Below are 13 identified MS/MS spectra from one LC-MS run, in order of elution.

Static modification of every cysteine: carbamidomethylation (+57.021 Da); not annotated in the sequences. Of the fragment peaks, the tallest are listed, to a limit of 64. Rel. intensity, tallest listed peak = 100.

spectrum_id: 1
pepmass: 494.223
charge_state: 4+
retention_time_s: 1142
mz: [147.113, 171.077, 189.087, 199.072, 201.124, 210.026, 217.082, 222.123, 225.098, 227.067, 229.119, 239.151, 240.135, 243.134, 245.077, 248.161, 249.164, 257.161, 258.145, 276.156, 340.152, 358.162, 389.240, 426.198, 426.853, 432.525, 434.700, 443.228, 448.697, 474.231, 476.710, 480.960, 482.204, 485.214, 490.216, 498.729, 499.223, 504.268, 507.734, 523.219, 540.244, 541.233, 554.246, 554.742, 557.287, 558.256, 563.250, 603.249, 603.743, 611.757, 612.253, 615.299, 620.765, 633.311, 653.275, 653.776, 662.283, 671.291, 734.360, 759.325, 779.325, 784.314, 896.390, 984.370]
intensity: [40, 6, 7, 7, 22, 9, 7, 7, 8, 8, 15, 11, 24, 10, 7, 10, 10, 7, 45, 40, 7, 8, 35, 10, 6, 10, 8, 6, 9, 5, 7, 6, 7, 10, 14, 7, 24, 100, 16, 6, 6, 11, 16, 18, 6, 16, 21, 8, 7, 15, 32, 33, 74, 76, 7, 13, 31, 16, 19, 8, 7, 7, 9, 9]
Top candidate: KQGEDNSHTQDTEDLEK
ID confidence: 99%
Competing matches: none in contention
Calculated mass: 1972.8610 Da | Share of listed intensity explained: 82% | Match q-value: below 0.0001
Peak annotations: 147.113 y1 | 276.156 y2 | 389.240 y3 | 504.268 y4 | 633.311 y5 | 734.360 y6 | 257.161 b2 | 443.228 b4 | 558.256 b5 | 759.325 b7 | 896.390 b8 | 448.697 b8(2+) | 499.223 b9(2+) | 563.250 b10(2+) | 620.765 b11(2+) | 671.291 b12(2+) | 258.145 y2-H2O | 615.299 y5-H2O | 239.151 b2-H2O | 240.135 b2-NH3 | 426.198 b4-NH3 | 540.244 b5-H2O | 541.233 b5-NH3 | 490.216 b9-H2O(2+) | 554.742 b10-NH3(2+) | 611.757 b11-H2O(2+) | 612.253 b11-NH3(2+) | 662.283 b12-H2O(2+) | 784.314 b14-H2O(2+) | 189.087 internal DT-CO | 199.072 internal DT-H2O | 201.124 internal DL-CO | 217.082 internal DT | 225.098 internal SH | 227.067 internal ED-H2O | 229.119 internal DL | 243.134 internal LE | 245.077 internal ED | 340.152 internal EDL-H2O | 358.162 internal EDL | 482.204 internal HTQD

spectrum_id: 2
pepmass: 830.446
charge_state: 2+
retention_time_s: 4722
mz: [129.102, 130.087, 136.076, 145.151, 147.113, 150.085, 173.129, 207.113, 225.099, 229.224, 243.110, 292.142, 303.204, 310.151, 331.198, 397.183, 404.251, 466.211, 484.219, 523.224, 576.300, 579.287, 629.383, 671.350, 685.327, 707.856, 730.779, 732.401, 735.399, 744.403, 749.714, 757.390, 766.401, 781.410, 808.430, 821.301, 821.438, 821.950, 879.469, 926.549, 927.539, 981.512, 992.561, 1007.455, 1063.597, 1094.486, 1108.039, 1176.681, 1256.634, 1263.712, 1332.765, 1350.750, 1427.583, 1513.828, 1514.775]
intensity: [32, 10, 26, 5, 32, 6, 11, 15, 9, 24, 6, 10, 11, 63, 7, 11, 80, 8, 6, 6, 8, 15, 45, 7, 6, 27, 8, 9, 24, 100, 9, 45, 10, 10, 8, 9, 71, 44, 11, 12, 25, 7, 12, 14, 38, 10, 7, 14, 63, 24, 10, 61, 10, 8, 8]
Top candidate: TAHSSLALFRGDTGVK
ID confidence: 99%
Competing matches: none in contention
Calculated mass: 1658.8740 Da | Share of listed intensity explained: 69% | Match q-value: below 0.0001
Peak annotations: 147.113 y1 | 303.204 y3 | 404.251 y4 | 576.300 y6 | 732.401 y7 | 879.469 y8 | 992.561 y9 | 1063.597 y10 | 1176.681 y11 | 1263.712 y12 | 1350.750 y13 | 744.403 y14(2+) | 310.151 b3 | 397.183 b4 | 484.219 b5 | 781.410 b8 | 1256.634 b12 | 707.856 b14(2+) | 757.390 b15(2+) | 129.102 y1-H2O | 130.087 y1-NH3 | 735.399 y14-H2O(2+) | 292.142 b3-H2O | 466.211 b5-H2O | 579.287 b6-H2O | 821.438 p-H2O(2+) | 225.099 internal HS

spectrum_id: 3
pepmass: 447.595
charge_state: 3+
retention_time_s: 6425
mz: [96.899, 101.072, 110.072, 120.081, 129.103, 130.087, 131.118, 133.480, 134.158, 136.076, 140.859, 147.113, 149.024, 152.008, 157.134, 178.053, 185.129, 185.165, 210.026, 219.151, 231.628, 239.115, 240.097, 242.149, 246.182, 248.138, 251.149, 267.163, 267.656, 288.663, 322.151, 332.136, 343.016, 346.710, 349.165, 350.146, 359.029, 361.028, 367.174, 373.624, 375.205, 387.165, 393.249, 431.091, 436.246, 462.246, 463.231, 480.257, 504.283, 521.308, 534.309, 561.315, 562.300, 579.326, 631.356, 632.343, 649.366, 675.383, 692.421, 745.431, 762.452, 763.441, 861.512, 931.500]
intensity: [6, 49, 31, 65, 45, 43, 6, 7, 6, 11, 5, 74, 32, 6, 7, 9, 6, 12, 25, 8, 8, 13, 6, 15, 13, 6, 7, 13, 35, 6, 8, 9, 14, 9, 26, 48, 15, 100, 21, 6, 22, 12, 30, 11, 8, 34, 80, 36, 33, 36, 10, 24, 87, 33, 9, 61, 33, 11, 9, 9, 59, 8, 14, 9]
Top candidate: QTHLVLQQFVK
ID confidence: 99%
Competing matches: none in contention
Calculated mass: 1339.7612 Da | Share of listed intensity explained: 72% | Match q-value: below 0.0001
Peak annotations: 147.113 y1 | 246.182 y2 | 393.249 y3 | 521.308 y4 | 649.366 y5 | 762.452 y6 | 861.512 y7 | 367.174 b3 | 480.257 b4 | 579.326 b5 | 692.421 b6 | 346.710 b6(2+) | 129.103 y1-H2O | 130.087 y1-NH3 | 504.283 y4-NH3 | 632.343 y5-NH3 | 745.431 y6-NH3 | 349.165 b3-H2O | 350.146 b3-NH3 | 462.246 b4-H2O | 463.231 b4-NH3 | 231.628 b4-H2O(2+) | 561.315 b5-H2O | 562.300 b5-NH3 | 675.383 b6-NH3 | 931.500 b8-NH3 | 101.072 a1 | 239.115 internal TH | 242.149 internal LQ | 251.149 internal HL | 375.205 internal QFV | 110.072 immonium H | 120.081 immonium F

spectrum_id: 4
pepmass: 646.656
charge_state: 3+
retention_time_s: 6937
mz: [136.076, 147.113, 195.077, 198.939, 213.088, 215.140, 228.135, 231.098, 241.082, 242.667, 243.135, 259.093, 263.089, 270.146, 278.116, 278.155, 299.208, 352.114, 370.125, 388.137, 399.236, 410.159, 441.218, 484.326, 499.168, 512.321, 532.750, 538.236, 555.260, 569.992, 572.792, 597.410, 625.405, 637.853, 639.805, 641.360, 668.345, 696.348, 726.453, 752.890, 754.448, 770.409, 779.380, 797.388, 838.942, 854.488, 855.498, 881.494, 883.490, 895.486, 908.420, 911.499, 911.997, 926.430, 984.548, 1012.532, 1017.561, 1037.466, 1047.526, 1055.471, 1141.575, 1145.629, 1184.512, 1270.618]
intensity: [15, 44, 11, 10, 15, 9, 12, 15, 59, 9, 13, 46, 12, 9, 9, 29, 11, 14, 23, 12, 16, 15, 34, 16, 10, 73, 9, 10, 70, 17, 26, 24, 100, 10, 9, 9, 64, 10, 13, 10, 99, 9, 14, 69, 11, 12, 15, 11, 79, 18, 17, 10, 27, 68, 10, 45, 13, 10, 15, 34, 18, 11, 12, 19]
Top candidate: IREIIEEEEEINYMK
ID confidence: 99%
Competing matches: none in contention
Calculated mass: 1936.9452 Da | Share of listed intensity explained: 77% | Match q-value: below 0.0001
Peak annotations: 147.113 y1 | 278.155 y2 | 441.218 y3 | 555.260 y4 | 668.345 y5 | 797.388 y6 | 926.430 y7 | 1055.471 y8 | 1184.512 y9 | 399.236 b3 | 512.321 b4 | 625.405 b5 | 754.448 b6 | 883.490 b7 | 1012.532 b8 | 1141.575 b9 | 1270.618 b10 | 538.236 y4-NH3 | 779.380 y6-H2O | 908.420 y7-H2O | 1037.466 y8-H2O | 484.326 a4 | 597.410 a5 | 726.453 a6 | 855.498 a7 | 215.140 internal EI-CO | 228.135 internal IN | 231.098 internal EE-CO | 241.082 internal EE-H2O | 243.135 internal EI | 259.093 internal EE | 278.116 internal NY | 370.125 internal EEE-H2O | 388.137 internal EEE | 136.076 immonium Y

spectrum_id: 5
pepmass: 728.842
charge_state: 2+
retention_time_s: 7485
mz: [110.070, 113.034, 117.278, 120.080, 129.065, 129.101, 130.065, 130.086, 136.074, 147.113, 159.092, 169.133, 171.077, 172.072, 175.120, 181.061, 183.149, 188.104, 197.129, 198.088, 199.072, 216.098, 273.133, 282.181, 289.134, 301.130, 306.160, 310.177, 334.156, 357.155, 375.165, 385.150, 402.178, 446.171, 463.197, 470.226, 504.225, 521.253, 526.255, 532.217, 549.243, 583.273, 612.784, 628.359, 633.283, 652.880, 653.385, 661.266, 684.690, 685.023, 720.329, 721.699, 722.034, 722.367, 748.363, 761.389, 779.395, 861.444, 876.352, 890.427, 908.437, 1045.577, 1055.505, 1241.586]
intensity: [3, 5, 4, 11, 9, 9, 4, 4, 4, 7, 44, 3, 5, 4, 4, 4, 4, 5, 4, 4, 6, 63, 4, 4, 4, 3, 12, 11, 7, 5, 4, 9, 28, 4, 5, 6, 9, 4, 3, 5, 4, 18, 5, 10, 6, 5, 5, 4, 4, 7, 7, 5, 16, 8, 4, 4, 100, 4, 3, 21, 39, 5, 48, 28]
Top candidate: TNWFEPVGSEYK
ID confidence: 99%
Competing matches: none in contention
Calculated mass: 1455.6670 Da | Share of listed intensity explained: 78% | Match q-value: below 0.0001
Peak annotations: 147.113 y1 | 310.177 y2 | 526.255 y4 | 583.273 y5 | 779.395 y7 | 908.437 y8 | 1055.505 y9 | 1241.586 y10 | 216.098 b2 | 402.178 b3 | 549.243 b4 | 129.101 y1-H2O | 130.086 y1-NH3 | 761.389 y7-H2O | 890.427 y8-H2O | 612.784 y10-NH3(2+) | 198.088 b2-H2O | 199.072 b2-NH3 | 385.150 b3-NH3 | 532.217 b4-NH3 | 661.266 b5-NH3 | 188.104 a2 | 521.253 a4 | 720.329 p-NH3(2+) | 169.133 internal PV-CO | 197.129 internal PV | 273.133 internal NW-CO | 301.130 internal NW | 306.160 internal WF-CO | 334.156 internal WF | 463.197 internal WFE | 470.226 internal PVGSE | 120.080 immonium F | 136.074 immonium Y | 159.092 immonium W

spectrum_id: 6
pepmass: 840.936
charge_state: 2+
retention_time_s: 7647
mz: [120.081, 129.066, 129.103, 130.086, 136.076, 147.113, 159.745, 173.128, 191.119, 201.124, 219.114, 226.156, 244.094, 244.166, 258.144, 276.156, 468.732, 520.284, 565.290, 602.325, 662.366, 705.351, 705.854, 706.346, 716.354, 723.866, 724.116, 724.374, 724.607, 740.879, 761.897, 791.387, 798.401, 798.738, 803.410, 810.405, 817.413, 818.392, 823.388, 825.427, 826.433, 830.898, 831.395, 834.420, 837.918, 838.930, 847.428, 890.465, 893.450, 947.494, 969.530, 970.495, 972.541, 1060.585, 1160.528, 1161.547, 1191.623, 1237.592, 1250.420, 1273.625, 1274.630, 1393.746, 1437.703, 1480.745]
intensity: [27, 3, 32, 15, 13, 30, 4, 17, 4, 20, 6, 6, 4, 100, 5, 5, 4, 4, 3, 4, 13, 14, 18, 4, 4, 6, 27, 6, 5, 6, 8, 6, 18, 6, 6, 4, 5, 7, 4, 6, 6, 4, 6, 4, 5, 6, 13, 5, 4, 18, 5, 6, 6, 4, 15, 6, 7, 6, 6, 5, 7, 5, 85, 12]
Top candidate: TVTSTMLGVFREDPK
ID confidence: 99%
Competing matches: none in contention
Calculated mass: 1679.8553 Da | Share of listed intensity explained: 53% | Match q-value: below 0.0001
Peak annotations: 147.113 y1 | 244.166 y2 | 947.494 y8 | 1060.585 y9 | 1191.623 y10 | 1480.745 y13 | 740.879 y13(2+) | 201.124 b2 | 890.465 b9 | 1437.703 b13 | 129.103 y1-H2O | 130.086 y1-NH3 | 226.156 y2-H2O | 173.128 a2 | 120.081 immonium F

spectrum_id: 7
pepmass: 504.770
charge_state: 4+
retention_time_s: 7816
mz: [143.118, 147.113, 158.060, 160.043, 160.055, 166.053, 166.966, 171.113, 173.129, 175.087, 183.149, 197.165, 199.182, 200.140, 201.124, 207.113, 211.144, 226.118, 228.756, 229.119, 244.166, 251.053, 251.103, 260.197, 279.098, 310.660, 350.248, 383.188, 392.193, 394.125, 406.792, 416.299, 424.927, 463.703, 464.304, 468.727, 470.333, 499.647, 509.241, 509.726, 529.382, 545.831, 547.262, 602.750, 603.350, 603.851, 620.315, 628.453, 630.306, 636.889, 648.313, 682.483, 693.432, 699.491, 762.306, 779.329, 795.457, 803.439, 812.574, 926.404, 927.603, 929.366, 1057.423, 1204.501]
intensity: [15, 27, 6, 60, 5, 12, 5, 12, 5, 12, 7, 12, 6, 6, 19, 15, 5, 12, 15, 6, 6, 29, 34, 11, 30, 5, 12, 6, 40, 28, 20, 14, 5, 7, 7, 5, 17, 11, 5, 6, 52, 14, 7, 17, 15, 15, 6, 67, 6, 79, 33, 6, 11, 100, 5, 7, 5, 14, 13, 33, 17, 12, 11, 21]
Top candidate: FQRDTYDYDIAVLRLK
ID confidence: 99%
Competing matches: none in contention
Calculated mass: 2015.0476 Da | Share of listed intensity explained: 59% | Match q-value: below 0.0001
Peak annotations: 147.113 y1 | 260.197 y2 | 416.299 y3 | 529.382 y4 | 628.453 y5 | 699.491 y6 | 350.248 y6(2+) | 812.574 y7 | 406.792 y7(2+) | 927.603 y8 | 464.304 y8(2+) | 545.831 y9(2+) | 603.350 y10(2+) | 547.262 b4 | 648.313 b5 | 926.404 b7 | 463.703 b7(2+) | 1204.501 b9 | 602.750 b9(2+) | 200.140 y3-NH3(2+) | 630.306 b5-H2O | 620.315 a5 | 143.118 internal AV-CO | 171.113 internal AV | 201.124 internal DI-CO | 229.119 internal DI | 251.103 internal YD-CO | 279.098 internal YD | 394.125 internal DYD | 603.851 y10(2+) M+1

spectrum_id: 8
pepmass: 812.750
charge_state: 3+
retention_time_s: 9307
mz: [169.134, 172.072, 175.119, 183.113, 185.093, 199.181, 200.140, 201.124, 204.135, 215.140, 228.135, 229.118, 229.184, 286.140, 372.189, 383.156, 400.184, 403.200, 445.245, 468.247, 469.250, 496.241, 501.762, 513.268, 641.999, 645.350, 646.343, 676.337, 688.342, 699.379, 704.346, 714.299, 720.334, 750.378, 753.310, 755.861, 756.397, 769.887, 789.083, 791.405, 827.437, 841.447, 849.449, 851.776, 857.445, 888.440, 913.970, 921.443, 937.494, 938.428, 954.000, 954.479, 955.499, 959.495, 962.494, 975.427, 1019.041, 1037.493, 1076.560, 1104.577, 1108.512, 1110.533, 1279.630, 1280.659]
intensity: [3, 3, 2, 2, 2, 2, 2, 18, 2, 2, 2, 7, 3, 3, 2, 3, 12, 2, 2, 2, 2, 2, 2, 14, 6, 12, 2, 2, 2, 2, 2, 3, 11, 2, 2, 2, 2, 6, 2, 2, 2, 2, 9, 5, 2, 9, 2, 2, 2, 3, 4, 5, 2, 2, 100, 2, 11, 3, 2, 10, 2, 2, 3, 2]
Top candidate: DLGNLPEAQRLQNVGADWVNAR
ID confidence: 90%
Competing matches: none in contention
Calculated mass: 2435.2306 Da | Share of listed intensity explained: 67% | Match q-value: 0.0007
Peak annotations: 175.119 y1 | 645.350 y5 | 888.440 y8 | 849.449 y15(2+) | 913.970 y16(2+) | 962.494 y17(2+) | 1019.041 y18(2+) | 1104.577 y20(2+) | 229.118 b2 | 286.140 b3 | 400.184 b4 | 513.268 b5 | 383.156 b4-NH3 | 496.241 b5-NH3 | 921.443 b9-NH3 | 1076.560 b10-H2O | 201.124 a2 | 372.189 a4 | 172.072 internal GN | 200.140 internal NL-CO | 228.135 internal NL

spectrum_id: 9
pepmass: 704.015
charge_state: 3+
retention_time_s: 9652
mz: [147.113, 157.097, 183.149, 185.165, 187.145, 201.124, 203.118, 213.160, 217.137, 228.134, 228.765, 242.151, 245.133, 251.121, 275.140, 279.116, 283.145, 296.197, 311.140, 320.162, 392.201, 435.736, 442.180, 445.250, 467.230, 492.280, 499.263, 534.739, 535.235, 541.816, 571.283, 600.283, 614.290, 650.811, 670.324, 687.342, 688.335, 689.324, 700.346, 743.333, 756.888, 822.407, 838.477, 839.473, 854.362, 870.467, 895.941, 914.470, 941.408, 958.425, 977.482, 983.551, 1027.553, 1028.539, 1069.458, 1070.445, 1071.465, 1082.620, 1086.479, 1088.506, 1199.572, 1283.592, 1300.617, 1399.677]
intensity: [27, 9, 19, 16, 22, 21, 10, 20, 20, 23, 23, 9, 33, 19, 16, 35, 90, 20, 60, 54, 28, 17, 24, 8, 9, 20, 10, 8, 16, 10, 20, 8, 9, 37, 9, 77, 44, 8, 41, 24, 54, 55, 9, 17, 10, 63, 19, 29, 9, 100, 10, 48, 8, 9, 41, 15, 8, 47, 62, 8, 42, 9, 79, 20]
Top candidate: GVYFMLVTLQSQEDNTHK
ID confidence: 99%
Competing matches: none in contention
Calculated mass: 2109.0201 Da | Share of listed intensity explained: 65% | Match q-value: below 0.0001
Peak annotations: 147.113 y1 | 499.263 y4 | 614.290 y5 | 743.333 y6 | 958.425 y8 | 1086.479 y9 | 1199.572 y10 | 600.283 y10(2+) | 1300.617 y11 | 650.811 y11(2+) | 1399.677 y12 | 700.346 y12(2+) | 756.888 y13(2+) | 822.407 y14(2+) | 895.941 y15(2+) | 977.482 y16(2+) | 157.097 b2 | 320.162 b3 | 467.230 b4 | 854.362 y7-NH3 | 1069.458 y9-NH3 | 534.739 y9-H2O(2+) | 535.235 y9-NH3(2+) | 1283.592 y11-NH3 | 185.165 internal LV-CO | 201.124 internal VT | 213.160 internal LV | 217.137 internal ML-CO | 242.151 internal LQ | 245.133 internal ML | 251.121 internal FM-CO | 279.116 internal FM | 283.145 internal YF-CO | 311.140 internal YF | 392.201 internal FML | 442.180 internal YFM | 445.250 internal MLVT

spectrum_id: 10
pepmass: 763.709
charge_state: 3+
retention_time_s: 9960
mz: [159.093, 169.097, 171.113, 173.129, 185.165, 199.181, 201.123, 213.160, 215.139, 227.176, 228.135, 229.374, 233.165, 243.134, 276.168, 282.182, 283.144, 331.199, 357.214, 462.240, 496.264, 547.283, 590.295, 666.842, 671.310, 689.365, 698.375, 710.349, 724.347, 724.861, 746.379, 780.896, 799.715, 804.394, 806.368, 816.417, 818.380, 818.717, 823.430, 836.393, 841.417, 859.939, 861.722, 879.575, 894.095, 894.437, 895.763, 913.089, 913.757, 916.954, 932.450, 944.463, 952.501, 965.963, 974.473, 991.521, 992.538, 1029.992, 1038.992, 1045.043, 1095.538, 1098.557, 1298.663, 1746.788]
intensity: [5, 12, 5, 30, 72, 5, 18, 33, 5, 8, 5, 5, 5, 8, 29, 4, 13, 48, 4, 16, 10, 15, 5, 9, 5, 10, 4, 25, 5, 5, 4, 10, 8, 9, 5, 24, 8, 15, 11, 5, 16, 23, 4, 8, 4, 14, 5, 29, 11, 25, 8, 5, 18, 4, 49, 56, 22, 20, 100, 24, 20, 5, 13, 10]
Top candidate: VLEDNSALDRMLQDVQMPSK
ID confidence: 99%
Competing matches: none in contention
Calculated mass: 2288.1141 Da | Share of listed intensity explained: 52% | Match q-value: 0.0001
Peak annotations: 331.199 y3 | 462.240 y4 | 590.295 y5 | 689.365 y6 | 804.394 y7 | 932.450 y8 | 666.842 y11(2+) | 724.347 y12(2+) | 780.896 y13(2+) | 816.417 y14(2+) | 859.939 y15(2+) | 916.954 y16(2+) | 974.473 y17(2+) | 1038.992 y18(2+) | 1095.538 y19(2+) | 213.160 b2 | 965.963 y17-NH3(2+) | 1029.992 y18-H2O(2+) | 841.417 b15-H2O(2+) | 185.165 a2 | 215.139 internal LE-CO | 228.135 internal VQ | 243.134 internal LE
Probable co-eluting peptide: SLGQWLQEEKVPAIYGVDTR (3+), giving 201.123 b2 | 276.168 y2 | 547.283 y5 | 710.349 y6 | 823.430 y7 | 991.521 y9

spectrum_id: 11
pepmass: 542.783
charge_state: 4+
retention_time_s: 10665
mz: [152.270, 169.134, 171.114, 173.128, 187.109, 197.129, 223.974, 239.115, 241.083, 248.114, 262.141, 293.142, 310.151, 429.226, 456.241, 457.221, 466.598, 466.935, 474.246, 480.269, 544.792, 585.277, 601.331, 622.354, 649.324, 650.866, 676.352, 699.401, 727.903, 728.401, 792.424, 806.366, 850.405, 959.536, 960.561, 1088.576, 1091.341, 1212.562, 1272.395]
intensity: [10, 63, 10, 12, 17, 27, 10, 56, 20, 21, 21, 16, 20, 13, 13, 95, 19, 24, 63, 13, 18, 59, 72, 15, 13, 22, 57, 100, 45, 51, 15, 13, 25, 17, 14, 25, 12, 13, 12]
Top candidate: HTAFQEGPVLELERWIDK
ID confidence: 99%
Competing matches: none in contention
Calculated mass: 2167.1062 Da | Share of listed intensity explained: 69% | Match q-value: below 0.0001
Peak annotations: 262.141 y2 | 959.536 y7 | 480.269 y7(2+) | 1088.576 y8 | 544.792 y8(2+) | 601.331 y9(2+) | 650.866 y10(2+) | 699.401 y11(2+) | 466.598 y11(3+) | 727.903 y12(2+) | 792.424 y13(2+) | 239.115 b2 | 310.151 b3 | 457.221 b4 | 585.277 b5 | 293.142 b5(2+) | 429.226 a4 | 169.134 internal PV-CO | 197.129 internal PV | 466.935 y11(3+) M+1 | 728.401 y12(2+) M+1

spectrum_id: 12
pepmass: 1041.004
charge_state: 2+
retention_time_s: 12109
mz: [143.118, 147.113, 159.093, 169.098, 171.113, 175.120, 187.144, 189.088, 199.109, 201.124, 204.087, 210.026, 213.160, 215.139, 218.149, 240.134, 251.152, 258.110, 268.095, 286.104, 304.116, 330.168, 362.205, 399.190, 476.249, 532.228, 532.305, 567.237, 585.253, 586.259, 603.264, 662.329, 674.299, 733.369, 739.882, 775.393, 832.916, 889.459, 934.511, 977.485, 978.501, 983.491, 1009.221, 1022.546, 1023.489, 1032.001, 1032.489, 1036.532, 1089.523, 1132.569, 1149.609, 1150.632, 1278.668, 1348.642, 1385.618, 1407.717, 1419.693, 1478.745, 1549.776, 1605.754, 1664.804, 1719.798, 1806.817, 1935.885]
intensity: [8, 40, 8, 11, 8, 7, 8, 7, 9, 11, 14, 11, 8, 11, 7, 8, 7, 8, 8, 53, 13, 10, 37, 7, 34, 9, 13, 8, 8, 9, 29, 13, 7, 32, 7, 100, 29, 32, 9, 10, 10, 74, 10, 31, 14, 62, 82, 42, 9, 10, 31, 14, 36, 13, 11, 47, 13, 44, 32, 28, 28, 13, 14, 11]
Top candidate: DSTLDAAEEIFRAWNSQK
ID confidence: 99%
Competing matches: none in contention
Calculated mass: 2079.9861 Da | Share of listed intensity explained: 80% | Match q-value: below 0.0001
Peak annotations: 147.113 y1 | 362.205 y3 | 476.249 y4 | 662.329 y5 | 733.369 y6 | 889.459 y7 | 1036.532 y8 | 1149.609 y9 | 1278.668 y10 | 1407.717 y11 | 1478.745 y12 | 739.882 y12(2+) | 1549.776 y13 | 775.393 y13(2+) | 1664.804 y14 | 832.916 y14(2+) | 983.491 y17(2+) | 304.116 b3 | 532.228 b5 | 603.264 b6 | 674.299 b7 | 1348.642 b12 | 1419.693 b13 | 1605.754 b14 | 1719.798 b15 | 1806.817 b16 | 1132.569 y9-NH3 | 286.104 b3-H2O | 399.190 b4-H2O | 585.253 b6-H2O | 1032.001 p-H2O(2+) | 1032.489 p-NH3(2+) | 187.144 internal TL-CO | 189.088 internal ST | 215.139 internal TL | 258.110 internal DAA | 330.168 internal TLD | 159.093 immonium W

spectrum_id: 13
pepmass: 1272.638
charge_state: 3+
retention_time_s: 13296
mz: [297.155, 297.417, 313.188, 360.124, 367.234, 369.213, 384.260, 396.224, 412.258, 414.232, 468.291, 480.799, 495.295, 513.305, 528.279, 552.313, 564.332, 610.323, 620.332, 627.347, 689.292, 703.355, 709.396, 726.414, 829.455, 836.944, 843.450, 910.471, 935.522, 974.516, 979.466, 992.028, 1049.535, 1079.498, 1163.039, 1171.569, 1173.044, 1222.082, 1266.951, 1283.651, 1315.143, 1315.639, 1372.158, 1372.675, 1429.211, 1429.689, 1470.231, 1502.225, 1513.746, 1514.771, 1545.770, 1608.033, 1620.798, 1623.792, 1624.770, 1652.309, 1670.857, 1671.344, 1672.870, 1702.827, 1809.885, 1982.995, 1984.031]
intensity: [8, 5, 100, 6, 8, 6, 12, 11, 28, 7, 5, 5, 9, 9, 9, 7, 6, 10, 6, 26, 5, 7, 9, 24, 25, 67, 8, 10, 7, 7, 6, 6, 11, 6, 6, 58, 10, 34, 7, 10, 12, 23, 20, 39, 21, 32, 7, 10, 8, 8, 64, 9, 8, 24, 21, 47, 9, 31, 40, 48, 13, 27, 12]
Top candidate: VVNVTGGVSFLNSVTPM[Oxidation]DYFPGLNLEGYPNRDSIK
ID confidence: 99%
Competing matches: none in contention
Calculated mass: 3814.8876 Da | Share of listed intensity explained: 70% | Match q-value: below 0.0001
Peak annotations: 829.455 y7 | 1049.535 y9 | 703.355 y12(2+) | 1672.870 y15 | 836.944 y15(2+) | 910.471 y16(2+) | 1982.995 y17 | 1171.569 y20(2+) | 1222.082 y21(2+) | 1315.143 y23(2+) | 1372.158 y24(2+) | 1502.225 y26(2+) | 1545.770 y27(2+) | 1623.792 y29(2+) | 1652.309 y30(2+) | 1702.827 y31(2+) | 313.188 b3 | 412.258 b4 | 513.305 b5 | 627.347 b7 | 726.414 b8 | 974.516 y8-H2O | 1163.039 y20-NH3(2+) | 1470.231 y26-CH4SO(2+) | 1513.746 y27-CH4SO(2+) | 495.295 b5-H2O | 552.313 b6-H2O | 610.323 b7-NH3 | 709.396 b8-NH3 | 384.260 a4 | 1266.951 p-NH3(3+) | 360.124 internal PM[Oxidation]D | 1315.639 y23(2+) M+1

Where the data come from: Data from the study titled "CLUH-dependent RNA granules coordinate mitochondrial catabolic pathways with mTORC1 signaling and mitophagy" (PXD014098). Organism of origin: Mus musculus. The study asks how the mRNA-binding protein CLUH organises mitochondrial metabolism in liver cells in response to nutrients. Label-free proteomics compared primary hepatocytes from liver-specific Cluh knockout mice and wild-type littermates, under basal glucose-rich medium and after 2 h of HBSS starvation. Proteins extracted in 4% SDS, acetone precipitated, reduced/alkylated, LysC/trypsin digested, SDB-RPS StageTip desalted; Easy nLC 1000 with 50 cm C18 column, 240 min gradient, Q Exactive Plus DDA top10 HCD; MaxQuant LFQ. Sample details: material: primary hepatocytes; genotype: liver-specific Cluh knockout. The proteins were cleaved with trypsin. Dissociation method: HCD.